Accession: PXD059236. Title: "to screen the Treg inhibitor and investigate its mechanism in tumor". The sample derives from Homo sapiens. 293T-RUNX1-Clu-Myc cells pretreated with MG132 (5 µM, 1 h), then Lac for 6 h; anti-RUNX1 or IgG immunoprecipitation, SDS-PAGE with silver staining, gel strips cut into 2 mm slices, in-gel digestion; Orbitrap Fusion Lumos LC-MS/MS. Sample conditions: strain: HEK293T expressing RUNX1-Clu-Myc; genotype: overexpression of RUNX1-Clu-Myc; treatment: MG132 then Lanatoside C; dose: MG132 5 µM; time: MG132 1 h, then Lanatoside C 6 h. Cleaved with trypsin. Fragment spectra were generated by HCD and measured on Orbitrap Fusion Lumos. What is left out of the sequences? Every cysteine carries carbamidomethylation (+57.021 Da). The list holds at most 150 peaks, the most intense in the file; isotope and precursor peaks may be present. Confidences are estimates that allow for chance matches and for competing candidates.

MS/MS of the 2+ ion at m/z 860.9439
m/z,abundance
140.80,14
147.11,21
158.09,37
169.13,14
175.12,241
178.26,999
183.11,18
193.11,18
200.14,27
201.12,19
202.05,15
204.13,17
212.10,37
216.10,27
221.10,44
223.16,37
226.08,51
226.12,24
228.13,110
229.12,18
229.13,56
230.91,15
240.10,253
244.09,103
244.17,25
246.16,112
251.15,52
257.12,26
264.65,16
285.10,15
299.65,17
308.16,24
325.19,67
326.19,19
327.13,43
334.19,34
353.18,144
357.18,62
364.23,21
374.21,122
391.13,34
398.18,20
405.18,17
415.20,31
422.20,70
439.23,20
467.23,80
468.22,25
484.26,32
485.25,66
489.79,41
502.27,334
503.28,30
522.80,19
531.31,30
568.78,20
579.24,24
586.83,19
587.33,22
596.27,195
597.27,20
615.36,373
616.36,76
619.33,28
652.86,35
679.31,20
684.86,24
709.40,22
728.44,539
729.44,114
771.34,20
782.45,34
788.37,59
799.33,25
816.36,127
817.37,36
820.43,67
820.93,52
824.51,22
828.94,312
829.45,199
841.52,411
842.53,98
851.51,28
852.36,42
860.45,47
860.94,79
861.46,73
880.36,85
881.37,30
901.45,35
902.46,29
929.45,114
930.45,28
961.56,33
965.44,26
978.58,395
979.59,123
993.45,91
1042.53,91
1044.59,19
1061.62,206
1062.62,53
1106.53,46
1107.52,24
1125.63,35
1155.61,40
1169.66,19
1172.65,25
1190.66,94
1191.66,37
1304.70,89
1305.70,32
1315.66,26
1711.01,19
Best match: (-17.03)-QQINEM(+15.99)HLLIQQAR [almost certain]
Modifications: cyclisation to pyroglutamate on the N-terminus and oxidation on M6; Chemical formula: C73H121N23O23S; Monoisotopic mass: 1719.8726 Da; Mass error: +0.4 ppm; Matched intensity: 74%; Bonds covered: 12 of 13; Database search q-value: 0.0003; From protein: Exosome complex component 10 (EXOSC10, Q01780); Precursor neutral mass: 1719.873 Da
Ions assigned:
ion	m/z
y1-17	158.09
y1	175.12
int IN-28	200.14
a2	212.10
int NE-28	216.10
int HL-28	223.16
int NE-18	226.08
int IN	228.13
y2-17	229.13
b2	240.10
int NE	244.09
y2	246.16
int HL	251.15
int QQ	257.12
int M(+15.99)H	285.10
a3	325.19
a3+i	326.19
b3	353.18
int INE	357.18
int HLL	364.23
y3	374.21
int NEM(+15.99)	391.13
int M(+15.99)HL	398.18
a4	439.23
b4	467.23
y4-18	484.26
y4-17	485.25
y8^2	489.79
y4	502.27
y4+i	503.28
b5-17	579.24
b5	596.27
b5+i	597.27
y5	615.36
y5+i	616.36
y11-64^2	652.86
b6-64	679.31
y11^2	684.86
y6	728.44
y6+i	729.44
b7-64	816.36
b7-64+i	817.37
y7-17	824.51
parent-64^2	828.94
parent-64^2+i	829.45
y7	841.52
y7+i	842.53
a7	852.36
parent^2	860.94
b7	880.36
b7+i	881.37
b8-64	929.45
b8-64+i	930.45
y8-17	961.56
y8	978.58
y8+i	979.59
b8	993.45
b9-64	1042.53
y9-64	1061.62
y9-64+i	1062.62
b9	1106.53
b10-64	1155.61
y10-64	1190.66
y10-64+i	1191.66
y11-64	1304.70
y11-64+i	1305.70